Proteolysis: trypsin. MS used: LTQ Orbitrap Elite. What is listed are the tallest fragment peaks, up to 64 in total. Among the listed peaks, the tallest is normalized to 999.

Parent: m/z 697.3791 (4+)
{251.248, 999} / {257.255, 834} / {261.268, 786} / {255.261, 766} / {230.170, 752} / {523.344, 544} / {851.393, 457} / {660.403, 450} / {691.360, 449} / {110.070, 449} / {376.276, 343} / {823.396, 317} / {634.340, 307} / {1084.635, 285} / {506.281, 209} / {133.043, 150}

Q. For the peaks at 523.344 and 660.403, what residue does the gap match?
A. With a residue mass of 137.059, histidine (H) matches the gap of 137.059.

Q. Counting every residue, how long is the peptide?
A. A total of 17 residues.

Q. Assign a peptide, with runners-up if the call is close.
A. [TMT6plex]-EFQGC[Carbamidomethyl]PFYSK[TMT6plex]PDVIHFK[TMT6plex]
Confidence: near certain
Not ruled out: nothing close

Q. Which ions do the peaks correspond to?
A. immonium H 110.07; immonium C(cam) 133.04; tag ion 230.17; y1+ 376.28; b2+ 506.28; y2+ 523.34; b3+ 634.34; y3+ 660.40; b4+ 691.36; a5+ 823.40; b5+ 851.39; y7+ 1084.64